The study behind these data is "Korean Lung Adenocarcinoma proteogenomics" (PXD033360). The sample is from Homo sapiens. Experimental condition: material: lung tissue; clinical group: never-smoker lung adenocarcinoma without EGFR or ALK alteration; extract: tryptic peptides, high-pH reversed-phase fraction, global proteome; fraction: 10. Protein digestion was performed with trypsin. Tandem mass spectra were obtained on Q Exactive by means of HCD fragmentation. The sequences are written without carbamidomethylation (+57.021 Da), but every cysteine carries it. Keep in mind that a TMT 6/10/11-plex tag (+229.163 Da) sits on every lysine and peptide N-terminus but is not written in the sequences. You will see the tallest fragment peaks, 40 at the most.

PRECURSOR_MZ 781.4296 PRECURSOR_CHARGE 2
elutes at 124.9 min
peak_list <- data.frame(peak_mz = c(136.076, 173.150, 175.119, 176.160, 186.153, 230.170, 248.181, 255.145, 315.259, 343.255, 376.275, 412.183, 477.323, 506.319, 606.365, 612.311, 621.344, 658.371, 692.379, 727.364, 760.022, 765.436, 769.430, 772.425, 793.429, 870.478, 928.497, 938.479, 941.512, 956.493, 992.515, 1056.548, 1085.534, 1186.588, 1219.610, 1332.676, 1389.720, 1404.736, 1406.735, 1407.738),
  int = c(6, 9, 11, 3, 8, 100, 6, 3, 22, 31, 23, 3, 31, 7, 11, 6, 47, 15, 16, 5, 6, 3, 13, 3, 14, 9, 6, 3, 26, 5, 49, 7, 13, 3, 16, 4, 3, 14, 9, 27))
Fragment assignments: 376.275 = y1+ +K; 477.323 = y2+ +T; 606.365 = y3+ +E; 769.430 = y4+ +Y; 870.478 = y5+ +T; 941.512 = y6+ +A; 1056.548 = y7+ +D; 1219.610 = y8+ +Y; 343.255 = b1+ +L; 506.319 = b2+ +Y; 621.344 = b3+ +D; 692.379 = b4+ +A; 793.429 = b5+ +T; 956.493 = b6+ +Y; 1085.534 = b7+ +E; 1186.588 = b8+ +T; 938.479 = b6-H2O+; 315.259 = a1+; 765.436 = a5+; 928.497 = a6+; 772.425 = prec-H2O++; 136.076 = Y immonium; 230.170 = tag ion
Peptide matches:
#1 LYDATYETK, probability 0.99
Modified residues: only the fixed ones
Elemental formula: C66[13C]8H114N12[15N]2O22
Theoretical neutral mass: 1560.8441 Da
Intensity explained: 70%
Specificity: one end was not made by the enzyme